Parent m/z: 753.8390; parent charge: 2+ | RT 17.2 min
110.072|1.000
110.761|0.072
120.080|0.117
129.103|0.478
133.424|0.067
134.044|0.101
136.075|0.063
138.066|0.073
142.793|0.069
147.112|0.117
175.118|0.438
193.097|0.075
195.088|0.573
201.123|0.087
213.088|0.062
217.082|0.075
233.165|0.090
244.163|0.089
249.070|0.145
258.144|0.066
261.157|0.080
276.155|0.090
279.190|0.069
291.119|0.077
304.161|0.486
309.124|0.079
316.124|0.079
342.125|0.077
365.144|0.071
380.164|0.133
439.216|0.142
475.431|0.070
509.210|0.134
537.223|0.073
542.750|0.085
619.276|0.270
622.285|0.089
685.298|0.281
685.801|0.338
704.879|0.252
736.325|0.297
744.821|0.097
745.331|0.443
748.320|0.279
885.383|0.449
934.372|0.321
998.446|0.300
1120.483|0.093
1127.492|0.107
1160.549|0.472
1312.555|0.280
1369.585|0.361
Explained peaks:
* 110.072 = imm(H)
* 175.118 = y1
* 195.088 = b2
* 291.119 = b3-18
* 304.161 = y2
* 309.124 = b3
* 316.124 = int EW
* 380.164 = b4
* 509.210 = b5
* 619.276 = y4
* 622.285 = b6
* 685.298 = y11^2+
* 685.801 = y11^2+ M+1
* 744.821 = precursor-18^2+
* 745.331 = precursor-17^2+
* 748.320 = y5
* 885.383 = y6
* 998.446 = y7
* 1127.492 = y8
* 1369.585 = y11
Best hit: HGNAELHEWEER, almost certain
Calculated mass: 1505.6648 Da
Error: -0.9 ppm
Intensity explained: 58%
Neutral mass: 1505.663 Da
Order taken from the database: W9-E10

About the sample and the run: Taxonomy: Homo sapiens. Sample details: run type: fraction series; strain: Hep3B; material: cells; health: hepatocellular carcinoma; method: Q Exactive, data-dependent LC-MS/MS; fraction: fraction 15. Frag. method: HCD.